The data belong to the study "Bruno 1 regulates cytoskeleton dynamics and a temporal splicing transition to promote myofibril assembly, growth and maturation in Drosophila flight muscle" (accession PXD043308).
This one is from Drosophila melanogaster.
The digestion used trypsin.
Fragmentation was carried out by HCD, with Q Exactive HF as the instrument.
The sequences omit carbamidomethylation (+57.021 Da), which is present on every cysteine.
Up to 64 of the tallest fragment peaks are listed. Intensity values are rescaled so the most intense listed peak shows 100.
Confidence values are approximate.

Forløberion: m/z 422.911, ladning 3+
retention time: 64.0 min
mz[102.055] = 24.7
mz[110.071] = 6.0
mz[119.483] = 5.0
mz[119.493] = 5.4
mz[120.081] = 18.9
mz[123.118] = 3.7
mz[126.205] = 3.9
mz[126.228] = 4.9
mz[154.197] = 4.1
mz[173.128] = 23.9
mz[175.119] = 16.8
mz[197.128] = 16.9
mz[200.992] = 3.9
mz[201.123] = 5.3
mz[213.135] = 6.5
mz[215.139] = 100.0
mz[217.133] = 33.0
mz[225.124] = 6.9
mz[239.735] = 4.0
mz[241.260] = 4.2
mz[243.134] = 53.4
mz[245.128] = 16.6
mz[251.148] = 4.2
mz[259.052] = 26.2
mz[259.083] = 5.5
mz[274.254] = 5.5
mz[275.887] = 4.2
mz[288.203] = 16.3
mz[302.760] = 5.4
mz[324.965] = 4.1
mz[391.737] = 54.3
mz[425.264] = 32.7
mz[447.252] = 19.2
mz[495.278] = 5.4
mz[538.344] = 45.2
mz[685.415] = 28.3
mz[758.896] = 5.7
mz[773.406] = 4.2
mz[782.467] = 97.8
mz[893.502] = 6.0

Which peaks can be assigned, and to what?
* 102.06 = imm(E)
* 110.07 = imm(H)
* 120.08 = imm(F)
* 175.12 = y1
* 213.14 = y3 2+
* 215.14 = a2
* 217.13 = int. PF-CO
* 225.12 = b2-H2O
* 243.13 = b2
* 245.13 = int. PF
* 288.20 = y2
* 391.74 = y6 2+
* 425.26 = y3
* 447.25 = y7-H2O 2+
* 538.34 = y4
* 685.42 = y5
* 782.47 = y6
* 893.50 = y7-H2O

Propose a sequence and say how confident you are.
IELEPFLHLR (high)